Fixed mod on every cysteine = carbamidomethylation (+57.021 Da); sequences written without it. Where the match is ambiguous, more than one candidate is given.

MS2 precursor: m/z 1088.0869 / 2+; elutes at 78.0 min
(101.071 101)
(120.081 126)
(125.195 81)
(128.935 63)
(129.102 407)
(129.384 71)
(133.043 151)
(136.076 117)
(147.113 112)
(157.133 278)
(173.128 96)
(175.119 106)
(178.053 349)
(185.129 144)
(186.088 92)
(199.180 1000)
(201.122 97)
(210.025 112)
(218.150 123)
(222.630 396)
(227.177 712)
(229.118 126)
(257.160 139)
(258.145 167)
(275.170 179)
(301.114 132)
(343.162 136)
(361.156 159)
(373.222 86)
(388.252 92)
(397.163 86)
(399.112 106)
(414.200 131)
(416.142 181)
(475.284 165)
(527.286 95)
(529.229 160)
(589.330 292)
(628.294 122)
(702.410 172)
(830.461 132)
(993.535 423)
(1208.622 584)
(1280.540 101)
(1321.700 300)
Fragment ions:
- y1 +K, 147.113
- y2 +Q, 275.170
- y3 +I, 388.252
- y4 +S, 475.284
- y5 +N, 589.330
- y6 +L, 702.410
- y7 +Q, 830.461
- y8 +Y, 993.535
- y10 +SQ, 1208.622
- y11 +L, 1321.700
- b2 +II, 227.177
- y1-H2O, 129.102
- y2-H2O, 257.160
- y2-NH3, 258.145
- a2, 199.180
- int. LS-CO, 173.128
- int. NA, 186.088
- int. LS, 201.122
- int. LD, 229.118
- int. DNA, 301.114
- int. LDN, 343.162
- int. LDNA, 414.200
- int. DNAD, 416.142
- immonium Q, 101.071
- immonium Y, 136.076
Assignment: IILDNADVLSQYQLNSIQK - 0.99
Theoretical neutral mass: 2174.1583 Da | Share of listed intensity explained: 68% | Backbone bonds with an ion: 11 of 18 | Source protein: Protein mono-ADP-ribosyltransferase PARP4 (PARP4, Q9UKK3) | Location: 48-66 | Species: Homo sapiens | Precursor neutral mass: 2174.159 Da | Residues whose order the peaks leave open: L3-V8, S10-Q11

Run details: Source species: Homo sapiens. Conditions of this sample: material: colon tissue; method: LC-MS/MS, Q Exactive HF. Spectra were acquired by HCD fragmentation.